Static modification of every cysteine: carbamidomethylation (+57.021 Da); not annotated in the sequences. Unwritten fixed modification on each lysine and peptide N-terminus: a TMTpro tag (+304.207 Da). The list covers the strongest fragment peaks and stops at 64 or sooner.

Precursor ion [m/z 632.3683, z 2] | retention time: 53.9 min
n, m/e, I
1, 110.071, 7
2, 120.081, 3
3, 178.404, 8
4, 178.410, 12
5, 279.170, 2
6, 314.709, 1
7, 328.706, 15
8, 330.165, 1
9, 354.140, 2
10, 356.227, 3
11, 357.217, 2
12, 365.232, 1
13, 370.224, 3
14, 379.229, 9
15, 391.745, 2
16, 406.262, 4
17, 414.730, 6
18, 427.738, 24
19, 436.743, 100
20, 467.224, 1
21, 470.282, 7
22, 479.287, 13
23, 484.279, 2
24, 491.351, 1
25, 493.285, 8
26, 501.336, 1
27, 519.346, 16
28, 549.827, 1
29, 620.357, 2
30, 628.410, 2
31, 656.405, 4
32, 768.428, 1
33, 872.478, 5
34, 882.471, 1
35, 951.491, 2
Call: TLHTDILF
Reliability: near certain, 99%
Mods: only the fixed ones
Precursor error: +2.0 ppm
Intensity explained: 72%
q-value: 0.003
Protein's organism: Homo sapiens
Measured neutral mass: 1262.722 Da
Order not fixed by the main ion series: none
Peak labels: 279.170 = y2 | 406.262 = b1 | 519.346 = b2 | 656.405 = b3 | 379.229 = b4++ | 872.478 = b5 | 436.743 = b5++ | 493.285 = b6++ | 549.827 = b7++ | 501.336 = b2-H2O | 370.224 = b4-H2O++ | 427.738 = b5-H2O++ | 484.279 = b6-H2O++ | 491.351 = a2 | 628.410 = a3 | 330.165 = internal TDI | 354.140 = internal HTD | 467.224 = internal LHTD | 110.071 = imm H | 120.081 = imm F

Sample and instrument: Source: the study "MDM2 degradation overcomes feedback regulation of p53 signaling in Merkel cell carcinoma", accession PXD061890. The sample analysed here came from Homo sapiens. The proteins had been digested by trypsin. Measured on Orbitrap Fusion Lumos (HCD).